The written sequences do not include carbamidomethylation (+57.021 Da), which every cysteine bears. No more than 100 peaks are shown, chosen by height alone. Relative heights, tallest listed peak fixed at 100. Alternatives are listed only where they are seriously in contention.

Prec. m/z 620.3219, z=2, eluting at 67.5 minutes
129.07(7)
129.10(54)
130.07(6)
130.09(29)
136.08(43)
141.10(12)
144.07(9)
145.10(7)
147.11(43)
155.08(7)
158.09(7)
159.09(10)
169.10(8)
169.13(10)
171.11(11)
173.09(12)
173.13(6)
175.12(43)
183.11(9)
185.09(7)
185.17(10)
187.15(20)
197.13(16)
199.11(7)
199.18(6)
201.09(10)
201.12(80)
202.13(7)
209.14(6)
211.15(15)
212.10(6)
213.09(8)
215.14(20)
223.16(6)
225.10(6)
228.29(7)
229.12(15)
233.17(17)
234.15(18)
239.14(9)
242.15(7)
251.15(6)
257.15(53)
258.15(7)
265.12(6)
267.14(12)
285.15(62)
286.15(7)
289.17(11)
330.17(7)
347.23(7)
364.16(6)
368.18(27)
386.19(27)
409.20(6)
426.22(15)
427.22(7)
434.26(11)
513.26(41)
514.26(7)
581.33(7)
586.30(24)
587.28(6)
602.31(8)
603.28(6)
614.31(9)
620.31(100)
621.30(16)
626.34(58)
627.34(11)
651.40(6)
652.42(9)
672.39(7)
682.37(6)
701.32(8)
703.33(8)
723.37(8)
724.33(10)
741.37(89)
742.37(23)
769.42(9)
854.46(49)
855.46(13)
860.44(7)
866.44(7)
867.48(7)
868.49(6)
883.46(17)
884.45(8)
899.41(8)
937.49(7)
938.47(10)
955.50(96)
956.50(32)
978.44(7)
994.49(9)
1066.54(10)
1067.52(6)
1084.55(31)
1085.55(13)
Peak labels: 129.10 y_1-H2O, 130.09 y_1-NH3, 147.11 y_1, 201.12 a_2, 202.13 a_2 13C, 229.12 b_2, 234.15 y_2, 347.23 y_3, 434.26 y_4, 581.33 y_5, 682.37 y_6, 769.42 y_7, 866.44 y_8-NH3, 883.46 y_8, 994.49 y_9-NH3
Peptide: DLQNSTFSISK
Confidence: 0.90
Mods: none
Calculated monoisotopic mass: 1238.6143 Da
Share of listed intensity explained: 19%
Backbone bonds with an ion: 9 of 10
Measured neutral mass: 1238.629 Da
Order not fixed by the main ion series: D1-L2

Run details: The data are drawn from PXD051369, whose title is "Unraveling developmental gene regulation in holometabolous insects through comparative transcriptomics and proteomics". The specimen is from Bombyx mori. Recorded for this sample: material: whole animal; time: egg, freshly laid (white); stage: egg. The proteins had been digested by trypsin. The mass spectrometer used was Orbitrap Exploris 480, with HCD as the fragmentation method.